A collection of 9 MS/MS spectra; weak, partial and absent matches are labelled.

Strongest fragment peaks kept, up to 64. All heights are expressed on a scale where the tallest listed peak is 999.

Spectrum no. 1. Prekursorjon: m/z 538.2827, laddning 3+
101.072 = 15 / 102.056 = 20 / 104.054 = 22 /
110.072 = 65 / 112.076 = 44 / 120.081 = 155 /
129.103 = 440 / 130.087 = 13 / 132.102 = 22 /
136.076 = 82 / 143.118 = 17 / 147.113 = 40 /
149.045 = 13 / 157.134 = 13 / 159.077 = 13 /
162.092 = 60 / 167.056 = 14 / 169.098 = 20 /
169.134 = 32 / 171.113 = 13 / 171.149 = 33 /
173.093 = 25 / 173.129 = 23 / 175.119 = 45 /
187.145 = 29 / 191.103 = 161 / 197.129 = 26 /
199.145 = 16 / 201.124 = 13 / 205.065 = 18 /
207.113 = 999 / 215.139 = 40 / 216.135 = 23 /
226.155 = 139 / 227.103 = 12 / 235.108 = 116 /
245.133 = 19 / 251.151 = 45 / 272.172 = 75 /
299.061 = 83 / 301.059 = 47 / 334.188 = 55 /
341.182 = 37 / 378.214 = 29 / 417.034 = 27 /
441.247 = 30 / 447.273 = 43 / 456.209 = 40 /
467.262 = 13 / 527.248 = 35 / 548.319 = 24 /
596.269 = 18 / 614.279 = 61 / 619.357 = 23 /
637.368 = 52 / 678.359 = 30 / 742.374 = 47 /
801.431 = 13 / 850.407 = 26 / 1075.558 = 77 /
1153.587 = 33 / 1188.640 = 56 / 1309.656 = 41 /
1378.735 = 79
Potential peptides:
#1 SFPKDDASKPVHLTA | 75%
Observed mass: 1611.826 Da
Assigned peaks:
101.072 = 15 "?" / 102.056 = 20 "?" / 104.054 = 22 "?" /
110.072 = 65 "H immonium" / 112.076 = 44 "?" / 120.081 = 155 "F immonium" /
129.103 = 440 "?" / 130.087 = 13 "?" / 132.102 = 22 "?" /
136.076 = 82 "?" / 143.118 = 17 "?" / 147.113 = 40 "?" /
149.045 = 13 "?" / 157.134 = 13 "?" / 159.077 = 13 "internal AS" /
162.092 = 60 "?" / 167.056 = 14 "?" / 169.098 = 20 "?" /
169.134 = 32 "internal PV-CO" / 171.113 = 13 "?" / 171.149 = 33 "?" /
173.093 = 25 "y2-H2O" / 173.129 = 23 "?" / 175.119 = 45 "?" /
187.145 = 29 "internal LT-CO" / 191.103 = 161 "y2" / 197.129 = 26 "internal PV" /
199.145 = 16 "?" / 201.124 = 13 "?" / 205.065 = 18 "?" /
207.113 = 999 "a2" / 215.139 = 40 "internal LT" / 216.135 = 23 "internal SK" /
226.155 = 139 "internal PK" / 227.103 = 12 "?" / 235.108 = 116 "b2" /
245.133 = 19 "?" / 251.151 = 45 "internal HL" / 272.172 = 75 "?" /
299.061 = 83 "?" / 301.059 = 47 "?" / 334.188 = 55 "internal PVH" /
341.182 = 37 "internal PKD" / 378.214 = 29 "?" / 417.034 = 27 "?" /
441.247 = 30 "y4" / 447.273 = 43 "internal PVHL" / 456.209 = 40 "internal PKDD" /
467.262 = 13 "?" / 527.248 = 35 "internal PKDDA" / 548.319 = 24 "internal PVHLT" /
596.269 = 18 "?" / 614.279 = 61 "internal PKDDAS" / 619.357 = 23 "y6-H2O" /
637.368 = 52 "y6" / 678.359 = 30 "?" / 742.374 = 47 "?" /
801.431 = 13 "?" / 850.407 = 26 "?" / 1075.558 = 77 "?" /
1153.587 = 33 "y11" / 1188.640 = 56 "?" / 1309.656 = 41 "b12" /
1378.735 = 79 "y13"

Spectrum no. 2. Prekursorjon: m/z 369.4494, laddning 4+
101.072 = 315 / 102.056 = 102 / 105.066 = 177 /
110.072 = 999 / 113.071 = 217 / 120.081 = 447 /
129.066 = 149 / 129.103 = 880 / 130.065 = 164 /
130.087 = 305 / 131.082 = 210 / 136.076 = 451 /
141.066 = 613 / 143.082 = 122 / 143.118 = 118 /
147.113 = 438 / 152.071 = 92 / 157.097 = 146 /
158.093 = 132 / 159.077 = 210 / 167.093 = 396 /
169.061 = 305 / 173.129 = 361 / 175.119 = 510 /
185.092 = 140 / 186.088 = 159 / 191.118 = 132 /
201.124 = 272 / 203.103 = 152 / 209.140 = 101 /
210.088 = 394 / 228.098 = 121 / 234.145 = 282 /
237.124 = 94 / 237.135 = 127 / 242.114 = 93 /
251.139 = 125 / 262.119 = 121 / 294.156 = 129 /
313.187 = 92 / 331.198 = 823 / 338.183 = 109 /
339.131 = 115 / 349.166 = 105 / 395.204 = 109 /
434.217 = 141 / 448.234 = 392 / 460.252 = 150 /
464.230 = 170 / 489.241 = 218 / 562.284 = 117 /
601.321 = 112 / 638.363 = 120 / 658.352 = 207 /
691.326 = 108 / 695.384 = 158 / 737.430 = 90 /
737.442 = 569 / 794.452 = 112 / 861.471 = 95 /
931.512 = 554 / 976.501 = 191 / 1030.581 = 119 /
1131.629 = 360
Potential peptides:
#1 ANGTTVHVGIH[Carbamidomethyl]PSK | 70%
Observed mass: 1473.768 Da
Assigned peaks:
101.072 = 315 "?" / 102.056 = 102 "?" / 105.066 = 177 "?" /
110.072 = 999 "H immonium" / 113.071 = 217 "?" / 120.081 = 447 "?" /
129.066 = 149 "?" / 129.103 = 880 "y1-H2O" / 130.065 = 164 "?" /
130.087 = 305 "y1-NH3" / 131.082 = 210 "?" / 136.076 = 451 "?" /
141.066 = 613 "?" / 143.082 = 122 "?" / 143.118 = 118 "?" /
147.113 = 438 "y1" / 152.071 = 92 "?" / 157.097 = 146 "y3-H2O^2" /
158.093 = 132 "a2" / 159.077 = 210 "?" / 167.093 = 396 "?" /
169.061 = 305 "b2-NH3" / 173.129 = 361 "?" / 175.119 = 510 "?" /
185.092 = 140 "?" / 186.088 = 159 "b2" / 191.118 = 132 "?" /
201.124 = 272 "?" / 203.103 = 152 "?" / 209.140 = 101 "?" /
210.088 = 394 "?" / 228.098 = 121 "?" / 234.145 = 282 "y2" /
237.124 = 94 "?" / 237.135 = 127 "?" / 242.114 = 93 "?" /
251.139 = 125 "?" / 262.119 = 121 "?" / 294.156 = 129 "internal HVG" /
313.187 = 92 "y3-H2O" / 331.198 = 823 "y3" / 338.183 = 109 "internal TVH" /
339.131 = 115 "?" / 349.166 = 105 "?" / 395.204 = 109 "?" /
434.217 = 141 "?" / 448.234 = 392 "?" / 460.252 = 150 "?" /
464.230 = 170 "?" / 489.241 = 218 "?" / 562.284 = 117 "?" /
601.321 = 112 "?" / 638.363 = 120 "y5" / 658.352 = 207 "?" /
691.326 = 108 "?" / 695.384 = 158 "y6" / 737.430 = 90 "?" /
737.442 = 569 "?" / 794.452 = 112 "y7" / 861.471 = 95 "?" /
931.512 = 554 "y8" / 976.501 = 191 "?" / 1030.581 = 119 "y9" /
1131.629 = 360 "y10"

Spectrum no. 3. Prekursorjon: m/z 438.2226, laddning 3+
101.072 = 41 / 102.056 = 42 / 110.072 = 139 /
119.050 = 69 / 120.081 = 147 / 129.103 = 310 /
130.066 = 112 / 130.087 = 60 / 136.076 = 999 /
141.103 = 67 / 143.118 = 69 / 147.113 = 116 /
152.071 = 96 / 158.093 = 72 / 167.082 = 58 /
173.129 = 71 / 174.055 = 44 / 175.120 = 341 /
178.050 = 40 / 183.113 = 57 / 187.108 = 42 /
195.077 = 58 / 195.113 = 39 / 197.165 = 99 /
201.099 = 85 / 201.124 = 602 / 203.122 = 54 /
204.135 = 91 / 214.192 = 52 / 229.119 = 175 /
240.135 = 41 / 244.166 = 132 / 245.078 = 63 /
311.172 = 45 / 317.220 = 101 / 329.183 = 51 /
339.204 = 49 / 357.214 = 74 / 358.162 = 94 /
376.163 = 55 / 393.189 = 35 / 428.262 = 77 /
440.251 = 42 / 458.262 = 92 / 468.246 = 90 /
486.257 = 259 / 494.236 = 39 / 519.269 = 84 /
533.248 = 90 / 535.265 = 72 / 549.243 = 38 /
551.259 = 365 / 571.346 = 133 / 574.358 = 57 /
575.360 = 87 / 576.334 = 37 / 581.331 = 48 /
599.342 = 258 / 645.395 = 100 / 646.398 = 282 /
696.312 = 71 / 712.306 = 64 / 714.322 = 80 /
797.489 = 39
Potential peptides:
#1 KLDELYGTW[Dioxidation]R | 90%
PTMs: dioxidation on W9
Protein match: Large ribosomal subunit protein uL4 (Rpl4, Q9D8E6)
Protein positions: 259-268
Observed mass: 1311.646 Da
Assigned peaks:
101.072 = 41 "?" / 102.056 = 42 "E immonium" / 110.072 = 139 "?" /
119.050 = 69 "?" / 120.081 = 147 "?" / 129.103 = 310 "?" /
130.066 = 112 "?" / 130.087 = 60 "?" / 136.076 = 999 "Y immonium" /
141.103 = 67 "?" / 143.118 = 69 "?" / 147.113 = 116 "?" /
152.071 = 96 "?" / 158.093 = 72 "y1-NH3" / 167.082 = 58 "?" /
173.129 = 71 "?" / 174.055 = 44 "?" / 175.120 = 341 "y1" /
178.050 = 40 "?" / 183.113 = 57 "?" / 187.108 = 42 "?" /
195.077 = 58 "?" / 195.113 = 39 "?" / 197.165 = 99 "?" /
201.099 = 85 "?" / 201.124 = 602 "?" / 203.122 = 54 "?" /
204.135 = 91 "?" / 214.192 = 52 "a2" / 229.119 = 175 "?" /
240.135 = 41 "?" / 244.166 = 132 "?" / 245.078 = 63 "?" /
311.172 = 45 "?" / 317.220 = 101 "?" / 329.183 = 51 "?" /
339.204 = 49 "b3-H2O" / 357.214 = 74 "b3" / 358.162 = 94 "internal LDE" /
376.163 = 55 "y2-NH3" / 393.189 = 35 "y2" / 428.262 = 77 "?" /
440.251 = 42 "?" / 458.262 = 92 "a4" / 468.246 = 90 "b4-H2O" /
486.257 = 259 "b4" / 494.236 = 39 "y3" / 519.269 = 84 "?" /
533.248 = 90 "y4-H2O" / 535.265 = 72 "?" / 549.243 = 38 "?" /
551.259 = 365 "y4" / 571.346 = 133 "a5" / 574.358 = 57 "?" /
575.360 = 87 "?" / 576.334 = 37 "?" / 581.331 = 48 "b5-H2O" /
599.342 = 258 "b5" / 645.395 = 100 "?" / 646.398 = 282 "?" /
696.312 = 71 "y5-H2O" / 712.306 = 64 "?" / 714.322 = 80 "y5" /
797.489 = 39 "?"

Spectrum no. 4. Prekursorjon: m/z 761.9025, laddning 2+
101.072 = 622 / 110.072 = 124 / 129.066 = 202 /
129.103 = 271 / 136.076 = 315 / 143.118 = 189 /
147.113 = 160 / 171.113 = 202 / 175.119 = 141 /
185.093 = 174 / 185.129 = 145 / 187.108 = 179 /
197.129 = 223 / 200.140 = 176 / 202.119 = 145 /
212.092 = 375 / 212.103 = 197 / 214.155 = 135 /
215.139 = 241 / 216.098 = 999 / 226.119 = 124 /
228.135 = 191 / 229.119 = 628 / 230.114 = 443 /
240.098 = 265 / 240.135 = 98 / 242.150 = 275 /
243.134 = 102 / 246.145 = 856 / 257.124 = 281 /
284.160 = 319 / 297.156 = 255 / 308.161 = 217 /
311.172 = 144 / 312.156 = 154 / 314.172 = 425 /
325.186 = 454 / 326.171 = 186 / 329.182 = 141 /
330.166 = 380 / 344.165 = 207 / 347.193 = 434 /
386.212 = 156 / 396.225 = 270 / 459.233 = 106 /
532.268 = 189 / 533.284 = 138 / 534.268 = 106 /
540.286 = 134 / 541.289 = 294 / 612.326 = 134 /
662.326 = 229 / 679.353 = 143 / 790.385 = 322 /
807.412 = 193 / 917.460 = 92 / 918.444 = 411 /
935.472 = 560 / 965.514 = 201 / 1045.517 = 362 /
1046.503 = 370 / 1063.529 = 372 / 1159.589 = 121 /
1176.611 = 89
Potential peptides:
#1 QTIAHQQQQLTNL | 99%
PTMs: none
Protein match: Poly(U)-binding-splicing factor PUF60 (Puf60, Q3UEB3)
Protein positions: 91-103
Observed mass: 1521.790 Da
Assigned peaks:
101.072 = 622 "a1" / 110.072 = 124 "H immonium" / 129.066 = 202 "?" /
129.103 = 271 "?" / 136.076 = 315 "?" / 143.118 = 189 "?" /
147.113 = 160 "?" / 171.113 = 202 "?" / 175.119 = 141 "?" /
185.093 = 174 "?" / 185.129 = 145 "internal IA" / 187.108 = 179 "?" /
197.129 = 223 "internal TI-H2O" / 200.140 = 176 "?" / 202.119 = 145 "a2" /
212.092 = 375 "?" / 212.103 = 197 "b2-H2O" / 214.155 = 135 "internal QL-CO" /
215.139 = 241 "internal TI" / 216.098 = 999 "internal TN" / 226.119 = 124 "?" /
228.135 = 191 "y2-H2O" / 229.119 = 628 "y2-NH3" / 230.114 = 443 "b2" /
240.098 = 265 "?" / 240.135 = 98 "?" / 242.150 = 275 "internal QL" /
243.134 = 102 "?" / 246.145 = 856 "y2" / 257.124 = 281 "internal QQ" /
284.160 = 319 "?" / 297.156 = 255 "?" / 308.161 = 217 "?" /
311.172 = 144 "?" / 312.156 = 154 "?" / 314.172 = 425 "?" /
325.186 = 454 "b3-H2O" / 326.171 = 186 "b3-NH3" / 329.182 = 141 "y3-H2O" /
330.166 = 380 "y3-NH3" / 344.165 = 207 "?" / 347.193 = 434 "y3" /
386.212 = 156 "?" / 396.225 = 270 "b4-H2O" / 459.233 = 106 "b8-H2O^2" /
532.268 = 189 "b9^2" / 533.284 = 138 "b5-H2O" / 534.268 = 106 "b5-NH3" /
540.286 = 134 "?" / 541.289 = 294 "?" / 612.326 = 134 "?" /
662.326 = 229 "b6-NH3" / 679.353 = 143 "b6" / 790.385 = 322 "b7-NH3" /
807.412 = 193 "b7" / 917.460 = 92 "b8-H2O" / 918.444 = 411 "b8-NH3" /
935.472 = 560 "b8" / 965.514 = 201 "?" / 1045.517 = 362 "b9-H2O" /
1046.503 = 370 "b9-NH3" / 1063.529 = 372 "b9" / 1159.589 = 121 "b10-NH3" /
1176.611 = 89 "b10"

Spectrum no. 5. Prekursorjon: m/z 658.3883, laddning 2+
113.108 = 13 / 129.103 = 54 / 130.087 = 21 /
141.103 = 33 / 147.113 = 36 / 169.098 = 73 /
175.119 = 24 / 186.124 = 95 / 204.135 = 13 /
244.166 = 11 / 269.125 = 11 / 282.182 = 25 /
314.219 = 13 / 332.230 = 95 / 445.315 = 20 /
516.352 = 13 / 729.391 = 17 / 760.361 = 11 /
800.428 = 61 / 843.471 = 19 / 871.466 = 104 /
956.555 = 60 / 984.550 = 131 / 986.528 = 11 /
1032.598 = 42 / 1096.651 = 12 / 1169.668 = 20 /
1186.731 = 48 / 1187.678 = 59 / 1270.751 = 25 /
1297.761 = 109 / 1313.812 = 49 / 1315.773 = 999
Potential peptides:
#1 ERSGVSLAALK[Carbamidomethyl]K | 90%
PTMs: carbamidomethylation on K11
Observed mass: 1314.762 Da
Assigned peaks:
113.108 = 13 "?" / 129.103 = 54 "y1-H2O" / 130.087 = 21 "y1-NH3" /
141.103 = 33 "?" / 147.113 = 36 "y1" / 169.098 = 73 "?" /
175.119 = 24 "?" / 186.124 = 95 "?" / 204.135 = 13 "?" /
244.166 = 11 "?" / 269.125 = 11 "b2-NH3" / 282.182 = 25 "?" /
314.219 = 13 "y2-H2O" / 332.230 = 95 "y2" / 445.315 = 20 "y3" /
516.352 = 13 "y4" / 729.391 = 17 "b7" / 760.361 = 11 "?" /
800.428 = 61 "b8" / 843.471 = 19 "a9" / 871.466 = 104 "b9" /
956.555 = 60 "a10" / 984.550 = 131 "b10" / 986.528 = 11 "?" /
1032.598 = 42 "?" / 1096.651 = 12 "?" / 1169.668 = 20 "b11" /
1186.731 = 48 "y11" / 1187.678 = 59 "?" / 1270.751 = 25 "?" /
1297.761 = 109 "?" / 1313.812 = 49 "?" / 1315.773 = 999 "p"

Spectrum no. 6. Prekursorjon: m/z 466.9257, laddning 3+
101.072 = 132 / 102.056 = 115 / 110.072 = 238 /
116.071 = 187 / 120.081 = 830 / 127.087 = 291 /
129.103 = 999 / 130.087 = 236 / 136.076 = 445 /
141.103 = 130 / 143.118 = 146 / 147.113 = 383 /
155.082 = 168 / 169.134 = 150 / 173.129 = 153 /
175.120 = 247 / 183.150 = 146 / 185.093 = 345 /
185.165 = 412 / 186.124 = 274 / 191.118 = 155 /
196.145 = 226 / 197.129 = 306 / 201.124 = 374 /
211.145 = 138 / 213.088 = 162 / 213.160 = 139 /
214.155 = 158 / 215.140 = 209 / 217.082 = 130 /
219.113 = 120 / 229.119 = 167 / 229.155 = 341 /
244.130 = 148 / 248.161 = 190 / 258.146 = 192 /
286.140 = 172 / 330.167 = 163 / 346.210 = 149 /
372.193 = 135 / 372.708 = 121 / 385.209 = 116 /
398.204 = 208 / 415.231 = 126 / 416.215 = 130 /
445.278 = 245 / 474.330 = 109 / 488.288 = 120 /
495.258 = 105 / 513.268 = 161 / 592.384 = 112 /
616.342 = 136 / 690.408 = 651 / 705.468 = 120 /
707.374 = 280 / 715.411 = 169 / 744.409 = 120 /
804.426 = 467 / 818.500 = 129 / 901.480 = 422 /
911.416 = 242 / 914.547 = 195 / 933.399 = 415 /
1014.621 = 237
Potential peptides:
#1 VLDGIPPPYDK[Carbamidomethyl]K | 40%
#2 VLDGIPPPYD[Carbamidomethyl]KK | 35%
Observed mass: 1397.755 Da
Assigned peaks, assuming the first:
101.072 = 132 "?" / 102.056 = 115 "?" / 110.072 = 238 "?" /
116.071 = 187 "?" / 120.081 = 830 "?" / 127.087 = 291 "?" /
129.103 = 999 "y1-H2O" / 130.087 = 236 "y1-NH3" / 136.076 = 445 "Y immonium" /
141.103 = 130 "?" / 143.118 = 146 "?" / 147.113 = 383 "y1" /
155.082 = 168 "?" / 169.134 = 150 "?" / 173.129 = 153 "?" /
175.120 = 247 "?" / 183.150 = 146 "?" / 185.093 = 345 "?" /
185.165 = 412 "a2" / 186.124 = 274 "?" / 191.118 = 155 "?" /
196.145 = 226 "?" / 197.129 = 306 "?" / 201.124 = 374 "?" /
211.145 = 138 "?" / 213.088 = 162 "?" / 213.160 = 139 "b2" /
214.155 = 158 "?" / 215.140 = 209 "?" / 217.082 = 130 "?" /
219.113 = 120 "?" / 229.119 = 167 "?" / 229.155 = 341 "?" /
244.130 = 148 "?" / 248.161 = 190 "?" / 258.146 = 192 "?" /
286.140 = 172 "?" / 330.167 = 163 "?" / 346.210 = 149 "?" /
372.193 = 135 "?" / 372.708 = 121 "?" / 385.209 = 116 "b4" /
398.204 = 208 "?" / 415.231 = 126 "?" / 416.215 = 130 "?" /
445.278 = 245 "?" / 474.330 = 109 "?" / 488.288 = 120 "?" /
495.258 = 105 "?" / 513.268 = 161 "?" / 592.384 = 112 "?" /
616.342 = 136 "?" / 690.408 = 651 "?" / 705.468 = 120 "?" /
707.374 = 280 "y5" / 715.411 = 169 "?" / 744.409 = 120 "?" /
804.426 = 467 "y6" / 818.500 = 129 "?" / 901.480 = 422 "y7" /
911.416 = 242 "?" / 914.547 = 195 "?" / 933.399 = 415 "?" /
1014.621 = 237 "?"

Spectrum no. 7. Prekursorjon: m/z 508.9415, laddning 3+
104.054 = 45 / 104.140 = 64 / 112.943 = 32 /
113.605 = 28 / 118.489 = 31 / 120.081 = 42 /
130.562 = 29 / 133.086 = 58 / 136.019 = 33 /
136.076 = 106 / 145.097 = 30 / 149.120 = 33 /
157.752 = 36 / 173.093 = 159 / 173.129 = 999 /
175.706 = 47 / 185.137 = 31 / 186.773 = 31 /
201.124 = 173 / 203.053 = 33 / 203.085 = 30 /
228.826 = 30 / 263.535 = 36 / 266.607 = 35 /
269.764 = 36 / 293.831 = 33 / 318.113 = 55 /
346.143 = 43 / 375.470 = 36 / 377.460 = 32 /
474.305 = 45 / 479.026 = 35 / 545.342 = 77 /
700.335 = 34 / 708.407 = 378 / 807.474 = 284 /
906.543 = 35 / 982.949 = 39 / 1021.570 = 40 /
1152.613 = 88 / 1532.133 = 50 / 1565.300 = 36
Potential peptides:
#1 TVTAMDVVYALK[Carboxymethyl]R | 70%
Observed mass: 1523.803 Da
Assigned peaks:
104.054 = 45 "M immonium" / 104.140 = 64 "?" / 112.943 = 32 "?" /
113.605 = 28 "?" / 118.489 = 31 "?" / 120.081 = 42 "?" /
130.562 = 29 "?" / 133.086 = 58 "?" / 136.019 = 33 "?" /
136.076 = 106 "Y immonium" / 145.097 = 30 "internal TA-CO" / 149.120 = 33 "?" /
157.752 = 36 "?" / 173.093 = 159 "internal TA" / 173.129 = 999 "a2" /
175.706 = 47 "?" / 185.137 = 31 "?" / 186.773 = 31 "?" /
201.124 = 173 "b2" / 203.053 = 33 "?" / 203.085 = 30 "internal AM" /
228.826 = 30 "?" / 263.535 = 36 "?" / 266.607 = 35 "?" /
269.764 = 36 "?" / 293.831 = 33 "?" / 318.113 = 55 "internal AMD" /
346.143 = 43 "internal MDV" / 375.470 = 36 "?" / 377.460 = 32 "?" /
474.305 = 45 "y3" / 479.026 = 35 "?" / 545.342 = 77 "y4" /
700.335 = 34 "b7-H2O" / 708.407 = 378 "y5" / 807.474 = 284 "y6" /
906.543 = 35 "y7" / 982.949 = 39 "?" / 1021.570 = 40 "y8" /
1152.613 = 88 "y9" / 1532.133 = 50 "?" / 1565.300 = 36 "?"

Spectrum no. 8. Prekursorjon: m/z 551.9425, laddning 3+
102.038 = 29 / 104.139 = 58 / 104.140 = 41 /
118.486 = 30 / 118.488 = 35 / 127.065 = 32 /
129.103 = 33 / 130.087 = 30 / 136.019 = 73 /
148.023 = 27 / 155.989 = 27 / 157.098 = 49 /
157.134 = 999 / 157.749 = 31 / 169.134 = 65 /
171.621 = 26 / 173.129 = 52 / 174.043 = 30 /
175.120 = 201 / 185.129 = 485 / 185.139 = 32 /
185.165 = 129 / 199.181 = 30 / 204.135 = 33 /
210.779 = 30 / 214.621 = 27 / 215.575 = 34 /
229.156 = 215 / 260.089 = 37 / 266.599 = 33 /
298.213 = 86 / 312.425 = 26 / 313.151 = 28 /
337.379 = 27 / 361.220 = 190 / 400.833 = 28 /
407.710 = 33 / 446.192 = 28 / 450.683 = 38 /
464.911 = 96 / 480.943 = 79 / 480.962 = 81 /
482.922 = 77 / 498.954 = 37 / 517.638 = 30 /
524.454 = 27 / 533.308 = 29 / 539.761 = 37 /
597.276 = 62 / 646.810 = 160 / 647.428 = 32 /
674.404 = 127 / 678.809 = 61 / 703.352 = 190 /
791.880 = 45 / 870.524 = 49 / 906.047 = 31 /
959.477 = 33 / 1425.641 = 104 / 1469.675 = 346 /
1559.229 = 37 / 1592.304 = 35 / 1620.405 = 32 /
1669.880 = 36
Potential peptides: unidentified
Observed mass: 1652.806 Da

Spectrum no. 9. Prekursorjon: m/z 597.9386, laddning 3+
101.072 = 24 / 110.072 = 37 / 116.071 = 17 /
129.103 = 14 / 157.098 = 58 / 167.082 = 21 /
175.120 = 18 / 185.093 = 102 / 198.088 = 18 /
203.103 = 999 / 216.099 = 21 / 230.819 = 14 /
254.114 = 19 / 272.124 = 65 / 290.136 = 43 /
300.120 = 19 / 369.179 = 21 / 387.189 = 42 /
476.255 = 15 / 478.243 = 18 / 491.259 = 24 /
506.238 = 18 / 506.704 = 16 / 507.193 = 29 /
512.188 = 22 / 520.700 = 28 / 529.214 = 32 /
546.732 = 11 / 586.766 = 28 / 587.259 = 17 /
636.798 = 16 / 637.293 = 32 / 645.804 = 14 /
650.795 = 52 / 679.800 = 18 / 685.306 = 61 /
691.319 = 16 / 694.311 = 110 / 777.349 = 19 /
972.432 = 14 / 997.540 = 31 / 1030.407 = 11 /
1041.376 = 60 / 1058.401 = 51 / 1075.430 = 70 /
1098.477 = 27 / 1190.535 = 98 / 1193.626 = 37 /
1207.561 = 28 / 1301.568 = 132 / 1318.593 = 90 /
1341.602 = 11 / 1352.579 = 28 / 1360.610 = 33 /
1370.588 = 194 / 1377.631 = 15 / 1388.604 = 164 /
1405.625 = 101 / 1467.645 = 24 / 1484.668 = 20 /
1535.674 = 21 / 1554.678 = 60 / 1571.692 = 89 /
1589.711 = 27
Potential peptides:
#1 QSLGHGQHGSGSGQSPSPS | 90%
PTMs: none
Protein match: Hornerin (HRNR, Q86YZ3)
Observed mass: 1790.794 Da
Assigned peaks:
101.072 = 24 "a1" / 110.072 = 37 "H immonium" / 116.071 = 17 "?" /
129.103 = 14 "?" / 157.098 = 58 "?" / 167.082 = 21 "?" /
175.120 = 18 "?" / 185.093 = 102 "y2-H2O" / 198.088 = 18 "b2-H2O" /
203.103 = 999 "y2" / 216.099 = 21 "b2" / 230.819 = 14 "?" /
254.114 = 19 "?" / 272.124 = 65 "y3-H2O" / 290.136 = 43 "y3" /
300.120 = 19 "?" / 369.179 = 21 "b4-NH3" / 387.189 = 42 "y4" /
476.255 = 15 "?" / 478.243 = 18 "?" / 491.259 = 24 "?" /
506.238 = 18 "b5-NH3" / 506.704 = 16 "?" / 507.193 = 29 "?" /
512.188 = 22 "?" / 520.700 = 28 "?" / 529.214 = 32 "?" /
546.732 = 11 "?" / 586.766 = 28 "b13-H2O^2" / 587.259 = 17 "b13-NH3^2" /
636.798 = 16 "?" / 637.293 = 32 "?" / 645.804 = 14 "?" /
650.795 = 52 "b14-H2O^2" / 679.800 = 18 "?" / 685.306 = 61 "?" /
691.319 = 16 "b7-NH3" / 694.311 = 110 "b15-H2O^2" / 777.349 = 19 "?" /
972.432 = 14 "b10-NH3" / 997.540 = 31 "?" / 1030.407 = 11 "?" /
1041.376 = 60 "?" / 1058.401 = 51 "?" / 1075.430 = 70 "?" /
1098.477 = 27 "?" / 1190.535 = 98 "b13" / 1193.626 = 37 "?" /
1207.561 = 28 "?" / 1301.568 = 132 "b14-NH3" / 1318.593 = 90 "b14" /
1341.602 = 11 "?" / 1352.579 = 28 "?" / 1360.610 = 33 "?" /
1370.588 = 194 "?" / 1377.631 = 15 "a15" / 1388.604 = 164 "b15-NH3" /
1405.625 = 101 "b15" / 1467.645 = 24 "?" / 1484.668 = 20 "b16-H2O" /
1535.674 = 21 "?" / 1554.678 = 60 "?" / 1571.692 = 89 "b17-H2O" /
1589.711 = 27 "b17"

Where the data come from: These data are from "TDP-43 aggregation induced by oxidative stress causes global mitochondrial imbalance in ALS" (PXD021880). Sample source (organism): Mus musculus. Peptides were generated by digestion with trypsin. The instrument used was Q Exactive HF. The peak lists were processed by MaxQuant, which moves fragments of known charge to their 1+ m/z.